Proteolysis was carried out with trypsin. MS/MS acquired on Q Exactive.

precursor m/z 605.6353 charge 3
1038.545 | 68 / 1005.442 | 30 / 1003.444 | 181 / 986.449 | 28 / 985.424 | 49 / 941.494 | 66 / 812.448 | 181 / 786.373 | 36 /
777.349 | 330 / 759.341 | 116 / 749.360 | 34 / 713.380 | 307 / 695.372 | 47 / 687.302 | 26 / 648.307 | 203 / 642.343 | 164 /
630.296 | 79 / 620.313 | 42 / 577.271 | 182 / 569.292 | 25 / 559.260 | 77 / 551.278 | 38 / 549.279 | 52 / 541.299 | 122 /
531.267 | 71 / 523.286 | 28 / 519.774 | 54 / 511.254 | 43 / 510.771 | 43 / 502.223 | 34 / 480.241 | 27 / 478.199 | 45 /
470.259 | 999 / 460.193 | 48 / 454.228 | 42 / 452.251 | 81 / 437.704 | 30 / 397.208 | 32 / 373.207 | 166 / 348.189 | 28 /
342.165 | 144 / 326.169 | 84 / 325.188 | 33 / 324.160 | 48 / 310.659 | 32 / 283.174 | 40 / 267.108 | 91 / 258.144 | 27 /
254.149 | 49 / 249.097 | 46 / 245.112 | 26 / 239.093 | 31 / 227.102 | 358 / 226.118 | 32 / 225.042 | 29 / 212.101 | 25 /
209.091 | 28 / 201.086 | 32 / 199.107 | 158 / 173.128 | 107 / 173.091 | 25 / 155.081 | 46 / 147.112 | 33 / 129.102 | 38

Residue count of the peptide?
Residues: 18.

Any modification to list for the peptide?
No, nothing to report.

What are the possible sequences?
EHGPGVAEPEVATAPPEK
ID confidence: very high, 99%
Runners-up: none close

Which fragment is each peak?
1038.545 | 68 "y10" / 1005.442 | 30 "none" / 1003.444 | 181 "b10" / 986.449 | 28 "none" / 985.424 | 49 "none" / 941.494 | 66 "y9" / 812.448 | 181 "y8" / 786.373 | 36 "none" /
777.349 | 330 "b8" / 759.341 | 116 "b8-H2O" / 749.360 | 34 "a8" / 713.380 | 307 "y7" / 695.372 | 47 "y7-H2O" / 687.302 | 26 "none" / 648.307 | 203 "b7" / 642.343 | 164 "y6" /
630.296 | 79 "b7-H2O" / 620.313 | 42 "a7" / 577.271 | 182 "b6" / 569.292 | 25 "internal-PEVATA" / 559.260 | 77 "b6-H2O" / 551.278 | 38 "internal-PGVAEP" / 549.279 | 52 "a6" / 541.299 | 122 "y5" /
531.267 | 71 "none" / 523.286 | 28 "y5-H2O" / 519.774 | 54 "y10^2" / 511.254 | 43 "none" / 510.771 | 43 "y10-H2O^2" / 502.223 | 34 "b10^2" / 480.241 | 27 "none" / 478.199 | 45 "b5" /
470.259 | 999 "y4" / 460.193 | 48 "b5-H2O" / 454.228 | 42 "internal-PGVAE" / 452.251 | 81 "y4-H2O" / 437.704 | 30 "b9^2" / 397.208 | 32 "internal-VAEP" / 373.207 | 166 "y3" / 348.189 | 28 "y7-H2O^2" /
342.165 | 144 "none" / 326.169 | 84 "internal-PEV" / 325.188 | 33 "internal-PGVA" / 324.160 | 48 "none" / 310.659 | 32 "none" / 283.174 | 40 "none" / 267.108 | 91 "b2" / 258.144 | 27 "y2-H2O" /
254.149 | 49 "internal-PGV" / 249.097 | 46 "b2-H2O" / 245.112 | 26 "none" / 239.093 | 31 "none" / 227.102 | 358 "internal-EP" / 226.118 | 32 "none" / 225.042 | 29 "none" / 212.101 | 25 "internal-GPG" /
209.091 | 28 "internal-EP-H2O" / 201.086 | 32 "internal-AE" / 199.107 | 158 "internal-EP-CO" / 173.128 | 107 "none" / 173.091 | 25 "internal-AT" / 155.081 | 46 "internal-GP" / 147.112 | 33 "y1" / 129.102 | 38 "y1-H2O"

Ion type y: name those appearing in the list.
y1, y3, y4, y5, y6, y7, y8, y9 and y10.

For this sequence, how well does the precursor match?
-0.3 ppm, based on a calculated m/z of 605.6355.